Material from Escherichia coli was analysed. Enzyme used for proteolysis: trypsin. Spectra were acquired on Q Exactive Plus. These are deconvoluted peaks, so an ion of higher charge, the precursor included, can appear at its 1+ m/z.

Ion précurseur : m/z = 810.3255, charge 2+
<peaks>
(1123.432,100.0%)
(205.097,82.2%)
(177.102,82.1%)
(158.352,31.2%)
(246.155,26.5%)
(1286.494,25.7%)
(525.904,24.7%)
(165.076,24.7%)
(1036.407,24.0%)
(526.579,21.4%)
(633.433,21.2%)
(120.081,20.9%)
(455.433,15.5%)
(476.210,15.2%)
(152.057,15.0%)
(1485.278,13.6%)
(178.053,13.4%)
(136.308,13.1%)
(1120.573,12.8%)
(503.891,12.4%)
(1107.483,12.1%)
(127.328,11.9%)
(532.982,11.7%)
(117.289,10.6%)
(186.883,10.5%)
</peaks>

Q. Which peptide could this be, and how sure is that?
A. GFEYSDC[Carbamidomethyl]WVDDAR [0.99]

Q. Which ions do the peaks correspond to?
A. y2 (246.155); y4 (476.210); y8 (1036.407); y9 (1123.432); y10 (1286.494); b2 (205.097); a2 (177.102); imm. F (120.081)

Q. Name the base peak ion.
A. Ion y9 is the peak at m/z 1123.432: the last 9 residues (SDCWVDDAR), charge 1+.

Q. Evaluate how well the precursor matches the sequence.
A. m/z (calc) = 810.3252; error = +0.4 ppm.

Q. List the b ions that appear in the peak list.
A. b2.

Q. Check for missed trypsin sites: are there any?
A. No, none.